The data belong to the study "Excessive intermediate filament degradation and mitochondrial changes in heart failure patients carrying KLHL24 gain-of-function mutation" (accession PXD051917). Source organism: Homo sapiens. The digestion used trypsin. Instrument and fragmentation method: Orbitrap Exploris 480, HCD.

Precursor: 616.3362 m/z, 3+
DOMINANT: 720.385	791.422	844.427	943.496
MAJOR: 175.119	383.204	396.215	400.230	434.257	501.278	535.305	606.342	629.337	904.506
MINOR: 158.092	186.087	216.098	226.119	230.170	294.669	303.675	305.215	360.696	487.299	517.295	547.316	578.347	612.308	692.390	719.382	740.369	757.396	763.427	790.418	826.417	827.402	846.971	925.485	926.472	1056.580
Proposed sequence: (+304.21)-ETANAIVSQQTPQR [99%]
Modified residues: a TMTpro tag on the N-terminus
Monoisotopic mass: 1845.9869 Da
Intensity explained: 89%
Backbone bonds with an ion: 12 of 13
Protein match: Replication factor C subunit 3 (RFC3, P40938)
Location: 257-270
Organism: Homo sapiens
Neutral mass: 1845.987 Da
Order not shown by the fragments: P12-Q13
Peak identities:
ion	m/z
y1-NH3	158.092
y1	175.119
internal AN	186.087
internal SQ	216.098
internal PQ	226.119
cleaved tag	305.215
y3-NH3	383.204
y3	400.230
b1	434.257
y4	501.278
b2-H2O	517.295
b2	535.305
a3	578.347
b3	606.342
y5-NH3	612.308
y5	629.337
a4	692.390
b4	720.385
y6-NH3	740.369
y6	757.396
a5	763.427
b5	791.422
y7-H2O	826.417
y7-NH3	827.402
y7	844.427
b6	904.506
y8-H2O	925.485
y8-NH3	926.472
y8	943.496
y9	1056.580